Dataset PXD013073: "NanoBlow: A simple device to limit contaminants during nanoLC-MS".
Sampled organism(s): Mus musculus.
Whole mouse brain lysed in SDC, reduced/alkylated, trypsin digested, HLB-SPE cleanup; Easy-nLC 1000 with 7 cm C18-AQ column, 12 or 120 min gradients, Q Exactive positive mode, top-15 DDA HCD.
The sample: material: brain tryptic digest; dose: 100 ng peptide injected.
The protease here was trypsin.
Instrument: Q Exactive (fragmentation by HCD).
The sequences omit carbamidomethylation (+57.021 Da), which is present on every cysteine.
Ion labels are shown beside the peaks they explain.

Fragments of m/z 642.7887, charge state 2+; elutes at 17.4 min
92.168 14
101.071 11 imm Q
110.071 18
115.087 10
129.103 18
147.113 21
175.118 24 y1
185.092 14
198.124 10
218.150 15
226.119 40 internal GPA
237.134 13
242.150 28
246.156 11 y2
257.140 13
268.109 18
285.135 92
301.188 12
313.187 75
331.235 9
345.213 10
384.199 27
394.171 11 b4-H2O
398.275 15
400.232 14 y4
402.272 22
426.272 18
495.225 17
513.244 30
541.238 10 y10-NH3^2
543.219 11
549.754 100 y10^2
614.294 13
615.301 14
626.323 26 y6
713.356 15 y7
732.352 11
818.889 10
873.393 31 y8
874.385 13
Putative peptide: GEPQCSPEGPAR 99%
Modifications: only the fixed ones
Theoretical neutral mass: 1283.5564 Da
Mass error: +5.0 ppm
Matched intensity: 33%
Cleavages seen: 7 of 11
Protein's organism: Mus musculus